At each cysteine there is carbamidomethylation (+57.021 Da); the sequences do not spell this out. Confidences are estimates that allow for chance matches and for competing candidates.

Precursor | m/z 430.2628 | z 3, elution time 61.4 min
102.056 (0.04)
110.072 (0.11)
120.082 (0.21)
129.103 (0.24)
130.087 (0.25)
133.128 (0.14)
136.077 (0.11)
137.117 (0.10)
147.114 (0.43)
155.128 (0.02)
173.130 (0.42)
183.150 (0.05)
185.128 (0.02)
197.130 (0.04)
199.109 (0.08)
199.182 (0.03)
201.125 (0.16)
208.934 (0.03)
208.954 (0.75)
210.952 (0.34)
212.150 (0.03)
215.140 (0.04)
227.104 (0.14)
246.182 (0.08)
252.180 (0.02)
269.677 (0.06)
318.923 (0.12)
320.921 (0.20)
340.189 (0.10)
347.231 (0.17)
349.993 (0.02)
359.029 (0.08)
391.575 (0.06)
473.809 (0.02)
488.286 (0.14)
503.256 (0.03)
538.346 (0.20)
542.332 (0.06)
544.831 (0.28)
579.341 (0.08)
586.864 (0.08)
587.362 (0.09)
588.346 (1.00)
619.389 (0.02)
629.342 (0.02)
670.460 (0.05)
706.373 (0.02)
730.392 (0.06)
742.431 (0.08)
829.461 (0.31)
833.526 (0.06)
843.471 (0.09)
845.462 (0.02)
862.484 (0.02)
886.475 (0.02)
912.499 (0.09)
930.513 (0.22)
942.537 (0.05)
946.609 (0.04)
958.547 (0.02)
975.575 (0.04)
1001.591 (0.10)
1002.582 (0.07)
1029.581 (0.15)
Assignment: ISIIRFPDTVK, probability 99%
Modified residues: none; Neutral mass: 1287.767 Da; Stretches of unproven order: F6-D8
Marked peaks: 120.08: Imm-F; 129.10: y1-H2O; 130.09: y1-NH3; 147.11: y1; 173.13: a2; 201.13: b2; 246.18: y2; 347.23: y3; 488.29: y8^2+; 544.83: y9^2+; 579.34: y10-H2O^2+; 588.35: y10^2+; 706.37: y6; 845.46: y7-NH3; 862.48: y7; 942.54: b8; 958.55: y8-NH3; 975.58: y8

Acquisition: The sample under study is from Homo sapiens. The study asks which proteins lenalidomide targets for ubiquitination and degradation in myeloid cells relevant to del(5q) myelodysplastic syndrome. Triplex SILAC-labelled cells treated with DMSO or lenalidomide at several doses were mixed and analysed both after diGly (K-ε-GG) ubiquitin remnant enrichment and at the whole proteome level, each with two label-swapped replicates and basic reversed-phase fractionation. Recorded for this sample: extract: whole proteome; method: triplex SILAC (light/medium/heavy), basic reversed-phase fractionation, Q Exactive; silac mix: light DMSO, medium lenalidomide 1 uM, heavy lenalidomide 10 uM; fraction: 22. The data were collected using HCD fragmentation.